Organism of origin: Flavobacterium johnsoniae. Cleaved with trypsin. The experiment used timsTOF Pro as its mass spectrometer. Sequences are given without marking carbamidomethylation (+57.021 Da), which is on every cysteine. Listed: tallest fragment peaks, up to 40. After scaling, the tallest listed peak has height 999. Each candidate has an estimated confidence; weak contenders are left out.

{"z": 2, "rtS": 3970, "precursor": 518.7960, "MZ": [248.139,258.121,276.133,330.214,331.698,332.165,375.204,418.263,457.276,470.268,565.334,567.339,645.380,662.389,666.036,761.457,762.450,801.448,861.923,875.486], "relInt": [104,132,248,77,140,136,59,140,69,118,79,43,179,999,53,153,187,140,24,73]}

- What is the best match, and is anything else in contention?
  QFVPFISAK
Conf.: secure, 99%
Other contenders: -

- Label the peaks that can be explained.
  418.26 [y4]; 565.33 [y5]; 662.39 [y6]; 331.70 [y6^2+]; 761.46 [y7]; 276.13 [b2]; 375.20 [b3]; 258.12 [b2-18]; 248.14 [a2]

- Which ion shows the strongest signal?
  The peak at m/z 662.389 is the ion y6, which here means the last 6 residues (PFISAK), charge 1+.

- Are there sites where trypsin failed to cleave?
  There are none.

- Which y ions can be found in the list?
  y4, y5, y6 and y7.